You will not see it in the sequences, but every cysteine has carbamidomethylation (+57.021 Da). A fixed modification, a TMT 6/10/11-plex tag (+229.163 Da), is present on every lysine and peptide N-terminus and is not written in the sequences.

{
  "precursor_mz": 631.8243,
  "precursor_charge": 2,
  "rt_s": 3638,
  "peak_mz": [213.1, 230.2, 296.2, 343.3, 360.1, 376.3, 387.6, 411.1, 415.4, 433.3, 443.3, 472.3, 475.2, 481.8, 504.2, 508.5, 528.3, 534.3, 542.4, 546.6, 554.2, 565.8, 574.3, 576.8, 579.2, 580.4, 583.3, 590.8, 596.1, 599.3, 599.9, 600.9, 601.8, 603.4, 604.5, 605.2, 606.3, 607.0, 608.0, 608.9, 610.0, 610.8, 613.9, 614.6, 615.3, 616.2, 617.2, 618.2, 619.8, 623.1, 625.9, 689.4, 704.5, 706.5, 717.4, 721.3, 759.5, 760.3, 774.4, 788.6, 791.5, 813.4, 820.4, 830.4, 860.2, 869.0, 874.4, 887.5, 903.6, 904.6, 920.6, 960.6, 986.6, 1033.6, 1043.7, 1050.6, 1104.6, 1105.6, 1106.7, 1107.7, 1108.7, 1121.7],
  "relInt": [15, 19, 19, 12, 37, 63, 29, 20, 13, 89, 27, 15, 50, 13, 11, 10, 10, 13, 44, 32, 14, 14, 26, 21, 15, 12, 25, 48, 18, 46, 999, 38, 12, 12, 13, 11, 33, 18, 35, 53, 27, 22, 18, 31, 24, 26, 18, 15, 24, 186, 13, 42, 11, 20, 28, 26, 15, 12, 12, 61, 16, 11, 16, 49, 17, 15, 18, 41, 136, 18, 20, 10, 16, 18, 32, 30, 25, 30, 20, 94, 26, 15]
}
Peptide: NVVFVDM[+15.9949]GH 0.99
Molecular formula: C53[13C]4H88N13[15N]O16S
Matched intensity: 24%
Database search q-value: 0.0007
Species: Homo sapiens
Measured neutral mass: 1261.634 Da
Termini: one end was not made by the enzyme
Residues whose order the peaks leave open: N1-V2
Peak labels: y3 +M[+15.9949]GH at 360.1; y4 +D at 475.2; y5 +V at 574.3; y6 +F at 721.3; b2 +NV at 443.3; b3 +V at 542.4; b4 +F at 689.4; b5 +V at 788.6; b6 +D at 903.6; b7 +M[+15.9949] at 1050.6; b8 +G at 1107.7; precursor-18^2 at 623.1; b6 iso1 at 904.6; b8 iso1 at 1108.7

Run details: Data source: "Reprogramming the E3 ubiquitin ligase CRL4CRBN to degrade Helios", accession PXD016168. Sample origin: Homo sapiens. Conditions of this sample: run type: fraction series; strain: Jurkat; material: cells; health: T-cell acute lymphoblastic leukemia cell line; time: 4 hours; tmt channels: vehicle (DMSO) x3, ALV1 1 µM, ALV2 1 µM; fraction: 13. Proteolysis: trypsin. Instrument = Orbitrap Fusion Lumos; fragmentation = CID. Fragment tolerance: 0.5 m/z.